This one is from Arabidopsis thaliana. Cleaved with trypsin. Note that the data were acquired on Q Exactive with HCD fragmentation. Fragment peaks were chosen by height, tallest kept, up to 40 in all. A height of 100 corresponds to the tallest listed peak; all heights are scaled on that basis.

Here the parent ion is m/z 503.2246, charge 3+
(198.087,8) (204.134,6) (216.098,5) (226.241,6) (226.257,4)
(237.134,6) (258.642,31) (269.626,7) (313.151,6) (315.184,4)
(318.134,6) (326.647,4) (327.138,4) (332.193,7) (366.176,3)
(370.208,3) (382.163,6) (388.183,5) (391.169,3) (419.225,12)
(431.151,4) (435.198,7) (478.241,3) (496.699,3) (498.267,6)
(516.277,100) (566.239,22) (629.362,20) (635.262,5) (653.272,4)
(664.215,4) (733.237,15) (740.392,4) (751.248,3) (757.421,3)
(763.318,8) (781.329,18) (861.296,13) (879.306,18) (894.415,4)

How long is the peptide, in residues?
14 residues long.

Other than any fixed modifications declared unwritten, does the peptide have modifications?
Yes, report phosphorylation on S4.

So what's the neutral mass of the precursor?
The m/z less the proton mass (1.00728), all multiplied by 3, is 1506.652 Da.

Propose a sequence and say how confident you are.
* HVES[+79.9663]MSQLPSGAGK - confident

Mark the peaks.
204.134 y(2) | 332.193 y(4) | 419.225 y(5) | 516.277 y(6) | 258.642 y(6)++ | 629.362 y(7) | 315.184 y(7)++ | 757.421 y(8) | 237.134 b(2) | 366.176 b(3) | 664.215 b(5) | 751.248 b(6) | 879.306 b(7) | 496.699 b(8)++ | 498.267 y(6)-H2O | 740.392 y(8)-NH3 | 370.208 y(8)-H2O++ | 435.198 b(4)-H3PO4 | 566.239 b(5)-H3PO4 | 653.272 b(6)-H3PO4 | 733.237 b(6)-H2O | 327.138 b(6)-H3PO4++ | 781.329 b(7)-H3PO4 | 861.296 b(7)-H2O | 391.169 b(7)-H3PO4++ | 431.151 b(7)-H2O++ | 894.415 b(8)-H3PO4 | 198.087 internal SQ-H2O | 216.098 internal SQ | 313.151 internal PSGA

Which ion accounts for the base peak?
m/z 516.277 is assigned as y(6), that is, the last 6 residues (PSGAGK), charge 1+.

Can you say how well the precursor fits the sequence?
Calculated m/z: 503.2252; error: -1.2 ppm.

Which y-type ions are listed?
y2, y4, y5, y6, y7 and y8.